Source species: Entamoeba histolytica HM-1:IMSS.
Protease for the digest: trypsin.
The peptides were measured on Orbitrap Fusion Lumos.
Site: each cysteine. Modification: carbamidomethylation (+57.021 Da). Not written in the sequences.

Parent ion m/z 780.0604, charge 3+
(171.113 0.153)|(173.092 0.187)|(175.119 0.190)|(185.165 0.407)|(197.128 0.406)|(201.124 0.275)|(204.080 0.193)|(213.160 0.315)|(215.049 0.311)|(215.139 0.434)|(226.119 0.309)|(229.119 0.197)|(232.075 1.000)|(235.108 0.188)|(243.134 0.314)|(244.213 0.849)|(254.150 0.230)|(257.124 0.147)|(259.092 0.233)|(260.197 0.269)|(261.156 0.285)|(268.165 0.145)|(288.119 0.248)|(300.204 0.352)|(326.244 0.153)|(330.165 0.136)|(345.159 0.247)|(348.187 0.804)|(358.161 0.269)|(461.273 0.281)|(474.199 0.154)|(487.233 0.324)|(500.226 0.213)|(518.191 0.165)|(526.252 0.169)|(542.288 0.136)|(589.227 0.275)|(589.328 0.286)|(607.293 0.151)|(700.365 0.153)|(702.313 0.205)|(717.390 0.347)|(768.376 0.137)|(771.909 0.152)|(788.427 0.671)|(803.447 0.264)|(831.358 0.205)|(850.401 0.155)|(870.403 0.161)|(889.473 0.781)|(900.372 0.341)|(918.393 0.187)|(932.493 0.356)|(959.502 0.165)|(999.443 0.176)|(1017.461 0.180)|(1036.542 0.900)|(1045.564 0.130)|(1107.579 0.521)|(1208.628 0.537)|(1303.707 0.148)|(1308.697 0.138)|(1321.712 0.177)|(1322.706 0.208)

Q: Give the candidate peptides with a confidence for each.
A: ACLEDIESVLTAFTAQQISNK
How sure: near certain, 99%

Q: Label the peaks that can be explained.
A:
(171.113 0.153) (?)|(173.092 0.187) (internal TA)|(175.119 0.190) (?)|(185.165 0.407) (internal VL-CO)|(197.128 0.406) (internal LT-H2O)|(201.124 0.275) (internal IS)|(204.080 0.193) (a2)|(213.160 0.315) (internal VL)|(215.049 0.311) (?)|(215.139 0.434) (internal LT)|(226.119 0.309) (?)|(229.119 0.197) (internal DI)|(232.075 1.000) (b2)|(235.108 0.188) (?)|(243.134 0.314) (internal LE)|(244.213 0.849) (?)|(254.150 0.230) (?)|(257.124 0.147) (internal QQ)|(259.092 0.233) (?)|(260.197 0.269) (?)|(261.156 0.285) (y2)|(268.165 0.145) (?)|(288.119 0.248) (?)|(300.204 0.352) (?)|(326.244 0.153) (?)|(330.165 0.136) (internal IES)|(345.159 0.247) (b3)|(348.187 0.804) (y3)|(358.161 0.269) (internal LED)|(461.273 0.281) (y4)|(474.199 0.154) (b4)|(487.233 0.324) (?)|(500.226 0.213) (?)|(518.191 0.165) (internal CLED)|(526.252 0.169) (?)|(542.288 0.136) (?)|(589.227 0.275) (b5)|(589.328 0.286) (y5)|(607.293 0.151) (?)|(700.365 0.153) (y6-NH3)|(702.313 0.205) (b6)|(717.390 0.347) (y6)|(768.376 0.137) (?)|(771.909 0.152) (?)|(788.427 0.671) (y7)|(803.447 0.264) (?)|(831.358 0.205) (b7)|(850.401 0.155) (?)|(870.403 0.161) (?)|(889.473 0.781) (y8)|(900.372 0.341) (b8-H2O)|(918.393 0.187) (b8)|(932.493 0.356) (?)|(959.502 0.165) (?)|(999.443 0.176) (b9-H2O)|(1017.461 0.180) (b9)|(1036.542 0.900) (y9)|(1045.564 0.130) (?)|(1107.579 0.521) (y10)|(1208.628 0.537) (y11)|(1303.707 0.148) (y12-H2O)|(1308.697 0.138) (?)|(1321.712 0.177) (y12)|(1322.706 0.208) (y12 M+1)